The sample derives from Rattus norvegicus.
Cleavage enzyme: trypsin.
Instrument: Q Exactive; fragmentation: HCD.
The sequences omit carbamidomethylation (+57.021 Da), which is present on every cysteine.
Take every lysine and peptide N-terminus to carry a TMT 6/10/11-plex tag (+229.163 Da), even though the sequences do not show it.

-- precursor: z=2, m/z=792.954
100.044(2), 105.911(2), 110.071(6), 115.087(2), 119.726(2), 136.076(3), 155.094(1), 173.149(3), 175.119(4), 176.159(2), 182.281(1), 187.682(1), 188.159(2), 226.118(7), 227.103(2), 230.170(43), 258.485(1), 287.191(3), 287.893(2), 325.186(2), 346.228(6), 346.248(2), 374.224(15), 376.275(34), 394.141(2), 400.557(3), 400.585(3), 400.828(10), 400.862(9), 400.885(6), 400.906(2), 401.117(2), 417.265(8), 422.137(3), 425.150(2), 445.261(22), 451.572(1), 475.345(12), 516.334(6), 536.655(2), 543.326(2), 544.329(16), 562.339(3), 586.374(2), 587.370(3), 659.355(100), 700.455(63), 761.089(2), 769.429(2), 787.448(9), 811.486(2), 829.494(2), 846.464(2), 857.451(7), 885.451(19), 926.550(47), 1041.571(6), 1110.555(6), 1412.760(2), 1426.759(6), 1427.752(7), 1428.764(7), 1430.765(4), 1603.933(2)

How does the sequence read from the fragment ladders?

The precursor, m/z 792.954 with charge state 2+, has neutral mass 1583.893 Da.

y series, read from the C-terminus, starting from water plus a proton (19.018):
y1 376.275: +357.257 = K(+229.16)
y2 475.345: +99.070 = V
y4 700.455: +225.110 = a gap (could be P + Q, in either order)
y5 829.494: +129.039 = E
y6 926.550: +97.056 = P
y7 1041.571: +115.021 = D
The whole peptide (MH+) lies 543.33 above the last y ion, matching a gap of unknown composition

b ions, from the N-terminus, starting at a proton (1.007):
b1 287.191: +286.184 = G with the terminal +229.16
b2 374.224: +87.033 = S
b3 445.261: +71.037 = A
b4 544.329: +99.068 = V
b5 659.355: +115.026 = D
b7 885.451: +226.096 = a gap (could be E + P, in either order)
b9 1110.555: +225.104 = a gap (could be P + Q, in either order)
Subtracting water and the last b ion from MH+: 456.34 = a gap (could be K(+229.16) + V, in either order)

Partial sequence: GSAVDPE[gap 225.104]VK.

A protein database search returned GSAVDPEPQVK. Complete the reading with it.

225.104 Da is PQ, whose residues add up to 225.111.
Whole peptide: calculated 1583.892 Da, measured 1583.893.

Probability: 0.99
Identified fragments: y1 at 376.275, y2 at 475.345, y4 at 700.455, y5 at 829.494, y6 at 926.550, y7 at 1041.571, b1 at 287.191, b2 at 374.224, b3 at 445.261, b4 at 544.329, b5 at 659.355, b7 at 885.451, b9 at 1110.555, y3-NH3 at 586.374, y5-H2O at 811.486, a2 at 346.228, a3 at 417.265, a4 at 516.334, a7 at 857.451, int PQ at 226.118, int PE at 227.103, int PQV at 325.186, tag ion at 230.170